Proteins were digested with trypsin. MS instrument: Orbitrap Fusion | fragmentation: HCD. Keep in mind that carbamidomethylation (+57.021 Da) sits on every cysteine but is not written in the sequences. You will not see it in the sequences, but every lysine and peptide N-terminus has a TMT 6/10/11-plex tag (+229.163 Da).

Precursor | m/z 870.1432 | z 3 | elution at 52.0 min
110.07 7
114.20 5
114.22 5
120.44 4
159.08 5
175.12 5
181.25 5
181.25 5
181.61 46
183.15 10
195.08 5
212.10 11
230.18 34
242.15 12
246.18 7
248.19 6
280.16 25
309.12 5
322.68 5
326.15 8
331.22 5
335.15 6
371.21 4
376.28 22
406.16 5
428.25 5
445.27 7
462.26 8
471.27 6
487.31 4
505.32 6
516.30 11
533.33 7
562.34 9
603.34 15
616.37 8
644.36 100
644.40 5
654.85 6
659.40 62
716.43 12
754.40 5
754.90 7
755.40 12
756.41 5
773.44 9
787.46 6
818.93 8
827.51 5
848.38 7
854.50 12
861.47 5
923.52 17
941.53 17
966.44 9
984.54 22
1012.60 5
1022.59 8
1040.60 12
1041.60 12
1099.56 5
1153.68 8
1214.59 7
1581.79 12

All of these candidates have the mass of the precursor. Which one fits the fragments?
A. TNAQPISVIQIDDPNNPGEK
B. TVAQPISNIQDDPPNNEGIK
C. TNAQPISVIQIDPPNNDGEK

A
Matches (b and y ions) = 16 for A, 4 for B and 13 for C.

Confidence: 99%
Annotated peaks: 376.28: y(1), 505.32: y(2), 562.34: y(3), 659.40: y(4), 773.44: y(5), 984.54: y(7), 1099.56: y(8), 1214.59: y(9), 331.22: b(1), 445.27: b(2), 516.30: b(3), 644.36: b(4), 854.50: b(6), 941.53: b(7), 1040.60: b(8), 1153.68: b(9), 487.31: y(2)-H2O, 756.41: y(5)-NH3, 923.52: b(7)-H2O, 1022.59: b(8)-H2O, 616.37: a(4), 1012.60: a(8), 212.10: internal PN, 242.15: internal IQ, 428.25: internal SVIQ, 1041.60: b(8) 13C